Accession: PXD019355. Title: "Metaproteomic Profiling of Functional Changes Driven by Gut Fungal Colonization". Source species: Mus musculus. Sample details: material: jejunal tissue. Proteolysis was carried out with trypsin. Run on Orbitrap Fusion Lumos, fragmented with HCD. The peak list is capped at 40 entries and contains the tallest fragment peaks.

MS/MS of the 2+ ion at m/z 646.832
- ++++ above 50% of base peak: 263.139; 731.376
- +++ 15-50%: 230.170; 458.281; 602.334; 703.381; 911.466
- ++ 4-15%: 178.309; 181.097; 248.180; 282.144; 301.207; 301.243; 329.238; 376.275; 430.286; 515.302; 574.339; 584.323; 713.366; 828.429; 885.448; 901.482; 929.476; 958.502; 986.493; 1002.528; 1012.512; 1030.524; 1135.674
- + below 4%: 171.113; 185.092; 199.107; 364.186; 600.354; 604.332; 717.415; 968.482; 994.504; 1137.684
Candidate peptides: {"(+229.16)-VEGSEPTTPF": "almost certain"}
Molecular formula: C55[13C]4H90N11[15N]O20; Calculated monoisotopic mass: 1291.6499 Da; Matched intensity: 87%; Bond coverage: 8 of 9; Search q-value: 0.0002; Source protein: Nucleolin (Ncl, P09405); Species: Mus musculus; Observed mass: 1291.649 Da; Order not shown by the fragments: P9-F10
Peaks accounted for: 263.139 is y(2); 364.186 is y(3); 329.238 is b(1); 458.281 is b(2); 515.302 is b(3); 602.334 is b(4); 731.376 is b(5); 828.429 is b(6); 929.476 is b(7); 1030.524 is b(8); 584.323 is b(4)-H2O; 713.366 is b(5)-H2O; 911.466 is b(7)-H2O; 1012.512 is b(8)-H2O; 301.243 is a(1); 430.286 is a(2); 574.339 is a(4); 703.381 is a(5); 901.482 is a(7); 1002.528 is a(8); 171.113 is int(PT-CO); 181.097 is int(PT-H2O); 199.107 is int(PT); 230.170 is cleaved tag